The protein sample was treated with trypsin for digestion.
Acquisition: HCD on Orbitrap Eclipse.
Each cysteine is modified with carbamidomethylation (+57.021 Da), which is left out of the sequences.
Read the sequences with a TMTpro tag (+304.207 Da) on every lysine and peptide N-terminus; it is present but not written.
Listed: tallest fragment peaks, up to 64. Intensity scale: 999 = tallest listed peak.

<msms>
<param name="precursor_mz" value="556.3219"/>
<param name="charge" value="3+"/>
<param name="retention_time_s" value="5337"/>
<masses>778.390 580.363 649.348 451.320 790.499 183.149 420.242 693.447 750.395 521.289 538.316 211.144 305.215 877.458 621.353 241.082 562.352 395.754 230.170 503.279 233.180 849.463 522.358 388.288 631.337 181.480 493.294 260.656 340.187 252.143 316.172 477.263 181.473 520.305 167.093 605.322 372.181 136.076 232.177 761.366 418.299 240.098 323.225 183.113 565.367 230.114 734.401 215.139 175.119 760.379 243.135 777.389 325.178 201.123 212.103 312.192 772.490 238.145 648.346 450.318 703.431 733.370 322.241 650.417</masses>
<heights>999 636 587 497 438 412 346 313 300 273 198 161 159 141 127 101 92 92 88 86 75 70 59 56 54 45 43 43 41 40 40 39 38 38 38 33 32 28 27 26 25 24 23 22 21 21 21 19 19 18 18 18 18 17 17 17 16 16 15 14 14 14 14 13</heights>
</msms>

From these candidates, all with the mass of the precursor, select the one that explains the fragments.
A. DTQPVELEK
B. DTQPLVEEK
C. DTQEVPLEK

C (DTQEVPLEK).

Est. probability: 0.99
Assignments:
183.149,int. PL-CO
211.144,int. PL
212.103,int. TQ-H2O
215.139,int. LE-CO
230.114,int. TQ
243.135,int. LE
305.215,cleaved tag
340.187,int. PLE
395.754,y4^2+
420.242,b1
451.320,y1
493.294,a2
503.279,b2-H2O
521.289,b2
562.352,y2-H2O
580.363,y2
621.353,a3
631.337,b3-H2O
649.348,b3
693.447,y3
750.395,a4
760.379,b4-H2O
761.366,b4-NH3
772.490,y4-H2O
778.390,b4
790.499,y4
849.463,a5
877.458,b5